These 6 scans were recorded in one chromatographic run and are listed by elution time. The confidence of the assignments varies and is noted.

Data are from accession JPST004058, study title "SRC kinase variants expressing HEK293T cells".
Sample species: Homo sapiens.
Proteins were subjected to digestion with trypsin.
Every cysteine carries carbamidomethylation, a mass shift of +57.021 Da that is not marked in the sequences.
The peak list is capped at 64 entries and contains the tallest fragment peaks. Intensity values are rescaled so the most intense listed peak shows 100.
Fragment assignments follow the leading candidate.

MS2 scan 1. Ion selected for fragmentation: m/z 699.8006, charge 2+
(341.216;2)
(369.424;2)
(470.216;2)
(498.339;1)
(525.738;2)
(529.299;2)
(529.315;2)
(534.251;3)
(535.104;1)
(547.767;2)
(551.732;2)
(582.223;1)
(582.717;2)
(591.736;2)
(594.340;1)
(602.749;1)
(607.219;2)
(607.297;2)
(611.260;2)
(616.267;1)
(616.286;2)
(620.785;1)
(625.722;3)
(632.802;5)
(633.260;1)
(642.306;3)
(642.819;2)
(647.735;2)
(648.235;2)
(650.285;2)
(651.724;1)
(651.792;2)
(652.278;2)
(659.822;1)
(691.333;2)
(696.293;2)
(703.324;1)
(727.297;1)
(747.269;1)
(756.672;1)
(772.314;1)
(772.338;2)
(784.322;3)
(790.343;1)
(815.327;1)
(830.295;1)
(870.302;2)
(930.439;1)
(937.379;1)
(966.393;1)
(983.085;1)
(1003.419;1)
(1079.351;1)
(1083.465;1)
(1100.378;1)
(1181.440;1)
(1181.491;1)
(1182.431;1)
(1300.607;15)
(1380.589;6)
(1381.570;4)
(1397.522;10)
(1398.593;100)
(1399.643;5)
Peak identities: 529.299 is y5+, 696.293 is y6+ +S[+79.9663], 470.216 is y8++ +RS, 534.251 is y9++ +Q, 616.267 is b5+, 870.302 is b7+ +SS[+79.9663], 1181.440 is b10+ +PDV, 525.738 is y9-NH3++, 772.314 is b7-H3PO4+, 1083.465 is b10-H3PO4+, 582.223 is b10-H2O++, 582.717 is b10-NH3++, 1398.593 is parent+
Assignment: DTDQRSS[+79.9663]PDVAK
Assignment confidence: more likely than not
Lower-ranked matches: DTDQRS[+79.9663]SPDVAK [less likely]
Organism: Homo sapiens

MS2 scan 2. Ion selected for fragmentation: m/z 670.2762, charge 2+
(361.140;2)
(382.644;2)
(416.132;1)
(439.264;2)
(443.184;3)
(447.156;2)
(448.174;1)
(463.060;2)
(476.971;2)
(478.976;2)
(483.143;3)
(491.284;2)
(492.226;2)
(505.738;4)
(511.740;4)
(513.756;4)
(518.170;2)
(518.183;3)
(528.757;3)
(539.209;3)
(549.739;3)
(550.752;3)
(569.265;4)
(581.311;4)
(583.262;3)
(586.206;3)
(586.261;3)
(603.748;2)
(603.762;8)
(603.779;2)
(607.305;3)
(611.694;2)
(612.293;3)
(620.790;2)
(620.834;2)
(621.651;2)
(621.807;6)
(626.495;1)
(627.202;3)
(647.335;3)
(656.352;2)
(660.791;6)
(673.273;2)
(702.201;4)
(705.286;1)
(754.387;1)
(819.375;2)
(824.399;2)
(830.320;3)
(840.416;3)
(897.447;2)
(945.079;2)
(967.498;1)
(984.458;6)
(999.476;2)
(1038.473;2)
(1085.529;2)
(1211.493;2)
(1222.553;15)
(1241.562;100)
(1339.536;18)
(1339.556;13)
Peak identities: 491.284 is y4+, 840.416 is y7+ +SDF, 897.447 is y8+ +G, 984.458 is y9+ +S, 1085.529 is y10+ +T, 702.201 is b7+, 1339.556 is parent+
Assignment: S[+79.9663]STSGSDFDTKK
Assignment confidence: more likely than not
Lower-ranked matches: SS[+79.9663]TSGSDFDTKK [less likely]
Organism: Homo sapiens

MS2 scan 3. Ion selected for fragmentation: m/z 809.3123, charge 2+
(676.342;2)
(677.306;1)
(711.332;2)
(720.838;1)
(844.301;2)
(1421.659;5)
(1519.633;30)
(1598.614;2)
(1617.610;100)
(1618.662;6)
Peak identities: 676.342 is y6+, 677.306 is b7-H3PO4+, 844.301 is b8-H3PO4+, 1617.610 is parent+
Assignment: S[+79.9663]GSYSGRS[+79.9663]PSPYGR
Assignment confidence: less likely
Lower-ranked matches: SGS[+79.9663]YSGRS[+79.9663]PSPYGR [less likely]; SGSYS[+79.9663]GRS[+79.9663]PSPYGR [less likely]; SGSY[+79.9663]SGRS[+79.9663]PSPYGR [less likely]

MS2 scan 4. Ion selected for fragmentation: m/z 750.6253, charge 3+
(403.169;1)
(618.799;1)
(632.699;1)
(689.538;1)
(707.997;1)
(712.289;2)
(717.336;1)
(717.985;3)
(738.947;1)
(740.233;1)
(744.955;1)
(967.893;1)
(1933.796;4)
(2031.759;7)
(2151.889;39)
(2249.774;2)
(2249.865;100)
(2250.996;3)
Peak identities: 2031.759 is y18+, 1933.796 is y18-H3PO4+, 744.955 is parent-NH3+++, 2249.865 is parent+
Assignment: FASDDEHDEHDENGAT[+79.9663]GPVK
Assignment confidence: less likely
Lower-ranked matches: FAS[+79.9663]DDEHDEHDENGATGPVK [less likely]

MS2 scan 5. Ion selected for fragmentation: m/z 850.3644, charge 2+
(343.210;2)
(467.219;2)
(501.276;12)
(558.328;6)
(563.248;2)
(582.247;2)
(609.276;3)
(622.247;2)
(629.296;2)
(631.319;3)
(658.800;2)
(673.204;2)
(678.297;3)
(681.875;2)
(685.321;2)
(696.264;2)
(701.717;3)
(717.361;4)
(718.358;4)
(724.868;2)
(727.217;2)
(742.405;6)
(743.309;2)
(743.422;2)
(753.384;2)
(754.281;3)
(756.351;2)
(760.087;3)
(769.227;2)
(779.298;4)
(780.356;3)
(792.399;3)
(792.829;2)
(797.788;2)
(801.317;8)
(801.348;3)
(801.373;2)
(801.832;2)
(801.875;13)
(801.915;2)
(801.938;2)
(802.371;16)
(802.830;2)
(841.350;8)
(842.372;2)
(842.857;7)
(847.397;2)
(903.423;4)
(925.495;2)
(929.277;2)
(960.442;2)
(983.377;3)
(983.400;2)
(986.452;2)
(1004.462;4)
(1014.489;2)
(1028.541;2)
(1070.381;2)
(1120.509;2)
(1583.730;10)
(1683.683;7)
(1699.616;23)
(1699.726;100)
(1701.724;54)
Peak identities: 501.276 is y4+, 717.361 is y6+ +SE, 903.423 is y8+ +GE, 1004.462 is y9+ +T, 743.309 is y13++, 696.264 is b6+, 983.377 is b9+ +TGE, 986.452 is y9-H2O+, 779.298 is b7-H2O+, 756.351 is b8-H3PO4+, 801.373 is parent-H3PO4++, 841.350 is parent-H2O++, 1699.726 is parent+
Assignment: VDNSS[+79.9663]LTGESEPQTR
Assignment confidence: about even
Lower-ranked matches: VDNS[+79.9663]SLTGESEPQTR [less likely]

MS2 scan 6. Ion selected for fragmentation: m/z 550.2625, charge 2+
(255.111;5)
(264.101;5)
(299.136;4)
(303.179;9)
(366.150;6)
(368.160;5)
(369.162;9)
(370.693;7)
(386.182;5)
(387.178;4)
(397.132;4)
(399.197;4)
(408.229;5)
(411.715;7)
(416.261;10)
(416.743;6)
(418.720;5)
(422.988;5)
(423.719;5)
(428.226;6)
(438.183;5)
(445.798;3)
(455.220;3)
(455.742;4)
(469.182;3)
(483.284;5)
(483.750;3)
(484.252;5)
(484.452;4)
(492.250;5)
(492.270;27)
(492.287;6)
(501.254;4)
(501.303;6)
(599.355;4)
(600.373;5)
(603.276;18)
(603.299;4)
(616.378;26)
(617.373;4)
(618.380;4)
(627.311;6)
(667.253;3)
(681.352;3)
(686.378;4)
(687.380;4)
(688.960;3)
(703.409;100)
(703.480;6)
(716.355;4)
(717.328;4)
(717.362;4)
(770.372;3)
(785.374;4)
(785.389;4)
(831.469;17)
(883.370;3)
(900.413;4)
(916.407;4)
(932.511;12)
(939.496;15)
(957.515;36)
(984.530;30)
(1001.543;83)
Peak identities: 303.179 is y2+ +QR, 416.261 is y3+ +L, 616.378 is y5+ +LS, 703.409 is y6+ +S, 831.469 is y7+ +Q, 932.511 is y8+ +T, 599.355 is y5-NH3+, 686.378 is y6-NH3+, 299.136 is b3-H3PO4+
Assignment: S[+79.9663]TQSLSLQR
Assignment confidence: highly likely
Lower-ranked matches: ST[+79.9663]QSLSLQR [less likely]
Precursor error: +3.1 ppm; Bond coverage: 6 of 8; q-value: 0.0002; Organism: Homo sapiens